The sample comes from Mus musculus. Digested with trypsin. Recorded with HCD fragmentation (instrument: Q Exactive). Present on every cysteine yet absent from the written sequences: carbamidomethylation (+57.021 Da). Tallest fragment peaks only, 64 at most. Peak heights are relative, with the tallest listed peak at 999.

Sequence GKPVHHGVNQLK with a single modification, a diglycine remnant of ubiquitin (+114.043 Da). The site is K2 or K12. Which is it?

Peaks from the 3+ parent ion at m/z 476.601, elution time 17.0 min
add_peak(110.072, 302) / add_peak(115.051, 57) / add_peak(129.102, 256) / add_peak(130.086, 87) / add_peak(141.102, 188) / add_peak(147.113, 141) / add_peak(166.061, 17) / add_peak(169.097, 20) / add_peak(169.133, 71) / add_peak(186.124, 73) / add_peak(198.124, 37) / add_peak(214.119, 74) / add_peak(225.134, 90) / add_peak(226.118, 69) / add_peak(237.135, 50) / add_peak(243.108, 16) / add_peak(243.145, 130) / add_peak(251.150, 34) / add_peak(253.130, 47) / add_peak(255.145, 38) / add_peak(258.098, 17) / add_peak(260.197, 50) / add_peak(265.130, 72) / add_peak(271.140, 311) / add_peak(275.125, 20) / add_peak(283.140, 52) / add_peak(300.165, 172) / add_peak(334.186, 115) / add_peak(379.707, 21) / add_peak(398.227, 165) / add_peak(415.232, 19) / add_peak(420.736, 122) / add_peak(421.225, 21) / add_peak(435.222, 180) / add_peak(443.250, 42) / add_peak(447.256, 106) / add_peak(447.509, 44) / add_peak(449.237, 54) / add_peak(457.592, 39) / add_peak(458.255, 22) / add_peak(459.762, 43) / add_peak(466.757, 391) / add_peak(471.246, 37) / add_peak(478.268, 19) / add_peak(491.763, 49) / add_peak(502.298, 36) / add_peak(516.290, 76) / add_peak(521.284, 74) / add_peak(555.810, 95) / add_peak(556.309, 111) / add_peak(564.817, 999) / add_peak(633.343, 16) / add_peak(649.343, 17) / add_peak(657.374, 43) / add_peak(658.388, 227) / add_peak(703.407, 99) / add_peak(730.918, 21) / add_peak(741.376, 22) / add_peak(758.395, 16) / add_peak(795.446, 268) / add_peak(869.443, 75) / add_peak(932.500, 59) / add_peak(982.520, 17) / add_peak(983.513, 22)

The site that agrees with y8++ at 466.757, y10++ at 564.817 and y7+ at 795.446 is K2 and not K12. Position of the modification: K2. Written out: GK[GG]PVHHGVNQLK.

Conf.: 99%
Peaks accounted for: immonium H = 110.07, y1-H2O+ = 129.10, y1-NH3+ = 130.09, y1+ = 147.11, internal VN-CO = 186.12, internal VN = 214.12, internal VH = 237.14, internal NQ = 243.11, y2+ = 260.20, internal GVN = 271.14, internal HH = 275.13, b2-NH3+ = 283.14, b2+ = 300.17, internal PVH = 334.19, y7++ = 398.23, y11+++ = 457.59, y8++ = 466.76, internal PVHH = 471.25, y4+ = 502.30, y9++ = 516.29, y10-NH3++ = 556.31, y10++ = 564.82, b5+ = 633.34, y6+ = 658.39, y7+ = 795.45, y8+ = 932.50